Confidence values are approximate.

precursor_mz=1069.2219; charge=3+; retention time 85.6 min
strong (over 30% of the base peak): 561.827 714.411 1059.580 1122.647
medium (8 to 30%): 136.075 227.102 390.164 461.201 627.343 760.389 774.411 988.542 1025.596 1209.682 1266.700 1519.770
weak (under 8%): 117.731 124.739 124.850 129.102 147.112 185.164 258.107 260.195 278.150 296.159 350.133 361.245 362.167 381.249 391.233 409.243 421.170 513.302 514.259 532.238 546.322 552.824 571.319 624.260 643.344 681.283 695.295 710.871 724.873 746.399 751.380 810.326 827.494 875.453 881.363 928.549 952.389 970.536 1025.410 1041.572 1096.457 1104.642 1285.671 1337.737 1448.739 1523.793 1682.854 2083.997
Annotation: 147.112 y(1) +K, 260.195 y(2) +L, 361.245 y(3) +T, 546.322 y(5) +NA, 714.411 y(7) +PA, 827.494 y(8) +I, 928.549 y(9) +T, 1025.596 y(10) +P, 513.302 y(10)++, 1122.647 y(11) +P, 561.827 y(11)++, 1209.682 y(12) +S, 1266.700 y(13) +G, 1337.737 y(14) +A, 1523.793 y(16) +GE, 514.259 b(5), 627.343 b(6) +I, 774.411 b(7) +F, 875.453 b(8) +T, 988.542 b(9) +I, 1059.580 b(10) +A, 1285.671 b(12) +PE, 643.344 b(12)++, 1448.739 b(13) +Y, 724.873 b(13)++, 1519.770 b(14) +A, 760.389 b(14)++, 2083.997 b(20), 129.102 y(1)-H2O, 1104.642 y(11)-H2O, 552.824 y(11)-H2O++, 970.536 b(9)-H2O, 1041.572 b(10)-H2O, 751.380 b(14)-H2O++, 227.102 int(PE), 258.107 int(EQ), 278.150 int(PPT-H2O), 296.159 int(PPT), 350.133 int(YGE), 390.164 int(PEY), 409.243 int(PPTI), 421.170 int(AYGE), 461.201 int(APEY), 624.260 int(PEYAY), 681.283 int(PEYAYG), 136.075 immonium Y
Proposed peptide: KGEQAIFTIAPEYAYGEAGSPPTIPANATLK, 0.99
Formula: C146H225N35O46; Theoretical neutral mass: 3204.6343 Da; Precursor mass error: +3.0 ppm; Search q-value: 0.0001; Species: Marchantia polymorpha; Neutral mass: 3204.644 Da; Order taken from the database: K1-A5, P11-E12, G16-E17, P25-A26, N27-A28

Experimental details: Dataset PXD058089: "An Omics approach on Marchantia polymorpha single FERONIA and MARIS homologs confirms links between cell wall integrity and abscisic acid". Sample source (organism): Marchantia polymorpha. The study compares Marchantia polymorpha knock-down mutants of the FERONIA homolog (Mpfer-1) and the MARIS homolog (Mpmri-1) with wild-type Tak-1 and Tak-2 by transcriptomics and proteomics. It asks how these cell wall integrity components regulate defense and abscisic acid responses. Sample conditions: run type: fraction series; material: thallus with rhizoids; pooled conditions: Tak-1, Tak-2, Mpfer-1, Mpmri-1; extract: strong cation exchange fractionation; fraction: SCX fraction 7. enzyme=trypsin. Tandem mass spectra were obtained on Q Exactive Plus by means of HCD fragmentation.